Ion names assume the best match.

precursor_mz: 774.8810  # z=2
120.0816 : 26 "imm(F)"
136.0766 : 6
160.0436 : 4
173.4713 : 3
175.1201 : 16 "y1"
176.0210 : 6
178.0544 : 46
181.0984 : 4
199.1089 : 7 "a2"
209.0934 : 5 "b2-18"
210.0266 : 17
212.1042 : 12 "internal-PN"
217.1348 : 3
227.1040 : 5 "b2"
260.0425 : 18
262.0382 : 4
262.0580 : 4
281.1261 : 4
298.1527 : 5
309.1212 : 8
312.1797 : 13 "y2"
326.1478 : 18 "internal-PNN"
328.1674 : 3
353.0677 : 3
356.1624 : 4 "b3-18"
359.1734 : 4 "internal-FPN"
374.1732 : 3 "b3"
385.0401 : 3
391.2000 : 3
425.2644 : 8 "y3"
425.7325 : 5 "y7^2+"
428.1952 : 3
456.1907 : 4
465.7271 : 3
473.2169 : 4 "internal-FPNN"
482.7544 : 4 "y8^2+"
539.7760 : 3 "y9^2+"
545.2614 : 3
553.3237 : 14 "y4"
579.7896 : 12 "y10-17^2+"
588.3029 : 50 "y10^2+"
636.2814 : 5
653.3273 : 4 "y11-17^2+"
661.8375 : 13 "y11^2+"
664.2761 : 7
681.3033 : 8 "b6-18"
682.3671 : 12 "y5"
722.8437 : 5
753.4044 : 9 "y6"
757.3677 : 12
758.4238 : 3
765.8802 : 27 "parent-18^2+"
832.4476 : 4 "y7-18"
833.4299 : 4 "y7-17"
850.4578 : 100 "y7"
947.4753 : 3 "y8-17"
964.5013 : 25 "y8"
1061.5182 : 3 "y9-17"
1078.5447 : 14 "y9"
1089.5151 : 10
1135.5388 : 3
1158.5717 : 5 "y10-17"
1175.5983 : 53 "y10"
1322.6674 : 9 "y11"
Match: EPFPNNPAEQLHR - firm, 99%
PTMs: none | Elemental formula: C68H101N21O21 | Monoisotopic mass: 1547.7481 Da | Mass error: -0.4 ppm | Explained intensity: 71% | Backbone bonds with an ion: 11 of 12 | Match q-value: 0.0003 | From protein: Pyruvate, phosphate dikinase (ppsA, Q1Q177) | Residues: 198-210 | Precursor neutral mass: 1547.747 Da

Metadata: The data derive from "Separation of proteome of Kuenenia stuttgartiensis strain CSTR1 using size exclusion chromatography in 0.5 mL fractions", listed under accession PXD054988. The sample originates from Candidatus Kuenenia stuttgartensis. Recorded for this sample: run type: fraction series; strain: CSTR1; material: cell extract; extract: size exclusion fraction F3 (0.5 mL); fraction: F3. Protease used: trypsin. Spectra were acquired by HCD fragmentation; the instrument was Orbitrap Fusion.